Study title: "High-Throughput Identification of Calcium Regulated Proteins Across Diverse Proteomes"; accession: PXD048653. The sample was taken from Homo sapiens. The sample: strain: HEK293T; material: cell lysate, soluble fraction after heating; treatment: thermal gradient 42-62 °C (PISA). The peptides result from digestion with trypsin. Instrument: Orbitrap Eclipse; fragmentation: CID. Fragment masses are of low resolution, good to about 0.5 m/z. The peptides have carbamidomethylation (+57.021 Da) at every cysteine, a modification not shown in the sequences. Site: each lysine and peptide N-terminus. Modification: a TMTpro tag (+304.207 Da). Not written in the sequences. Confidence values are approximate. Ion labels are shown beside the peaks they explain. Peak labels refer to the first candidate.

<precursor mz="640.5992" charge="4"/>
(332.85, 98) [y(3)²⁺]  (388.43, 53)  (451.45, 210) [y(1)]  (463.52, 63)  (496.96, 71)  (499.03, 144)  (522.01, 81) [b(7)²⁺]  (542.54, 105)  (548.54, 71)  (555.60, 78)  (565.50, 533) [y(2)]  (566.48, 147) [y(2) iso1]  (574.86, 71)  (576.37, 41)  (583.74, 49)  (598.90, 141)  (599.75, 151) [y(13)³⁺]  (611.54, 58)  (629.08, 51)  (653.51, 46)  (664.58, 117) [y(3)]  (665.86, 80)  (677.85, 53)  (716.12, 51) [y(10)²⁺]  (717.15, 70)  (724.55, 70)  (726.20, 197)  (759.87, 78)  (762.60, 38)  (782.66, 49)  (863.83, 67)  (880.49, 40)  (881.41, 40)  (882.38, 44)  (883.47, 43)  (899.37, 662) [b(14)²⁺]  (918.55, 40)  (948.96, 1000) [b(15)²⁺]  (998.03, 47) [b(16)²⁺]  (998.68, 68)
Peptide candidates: {"SSLGDMFSPIRDDAVVNK": "99%"}
Monoisotopic mass: 2558.3660 Da
Mass error: +0.7 ppm
Share of listed intensity explained: 61%
Backbone bonds with an ion: 7 of 17
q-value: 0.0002
Source protein: Protein NEDD1 (NEDD1, Q8NHV4)
Protein positions: 404-421
Taxon: Homo sapiens
Residues the ladder does not order: S1-D5, M6-F7, P9-A14